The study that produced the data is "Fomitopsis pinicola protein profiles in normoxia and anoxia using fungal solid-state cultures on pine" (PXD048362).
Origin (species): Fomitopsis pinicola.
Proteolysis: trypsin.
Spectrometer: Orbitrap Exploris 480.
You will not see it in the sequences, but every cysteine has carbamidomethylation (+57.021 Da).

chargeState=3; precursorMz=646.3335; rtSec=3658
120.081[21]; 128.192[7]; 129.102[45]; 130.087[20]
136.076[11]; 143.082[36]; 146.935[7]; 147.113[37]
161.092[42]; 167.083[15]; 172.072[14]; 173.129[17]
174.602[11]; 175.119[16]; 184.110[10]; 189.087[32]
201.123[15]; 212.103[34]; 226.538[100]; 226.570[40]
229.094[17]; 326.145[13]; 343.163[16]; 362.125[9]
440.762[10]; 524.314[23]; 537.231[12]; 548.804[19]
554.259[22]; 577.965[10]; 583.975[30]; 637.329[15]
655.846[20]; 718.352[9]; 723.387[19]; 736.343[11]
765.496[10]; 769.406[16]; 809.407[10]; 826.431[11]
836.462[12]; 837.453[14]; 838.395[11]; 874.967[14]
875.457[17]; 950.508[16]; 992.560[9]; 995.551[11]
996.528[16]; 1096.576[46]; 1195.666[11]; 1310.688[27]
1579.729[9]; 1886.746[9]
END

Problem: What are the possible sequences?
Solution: {"STPNGGIDVTDDLKYTIK": "very strong, 99%"}

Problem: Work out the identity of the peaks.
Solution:
* 147.113 = y1+
* 524.314 = y4+
* 765.496 = y6+
* 440.762 = y7++
* 995.551 = y8+
* 1096.576 = y9+
* 548.804 = y9++
* 1195.666 = y10+
* 1310.688 = y11+
* 655.846 = y11++
* 769.406 = y14++
* 826.431 = y15++
* 874.967 = y16++
* 189.087 = b2+
* 129.102 = y1-H2O+
* 130.087 = y1-NH3+
* 161.092 = a2+
* 229.094 = int. NGG
* 326.145 = int. PNGG
* 343.163 = int. GGID
* 554.259 = int. PNGGID
* 136.076 = immonium Y

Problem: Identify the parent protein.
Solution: Thioredoxin-like fold domain-containing protein (FOMPIDRAFT_1037320, S8E0R1, Fomitopsis schrenkii), residues 146 to 163.

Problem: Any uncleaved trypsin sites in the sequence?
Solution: Uncut after K14; total 1.

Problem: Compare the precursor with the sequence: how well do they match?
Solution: From the calculated m/z, 646.3336, an error of -0.1 ppm follows.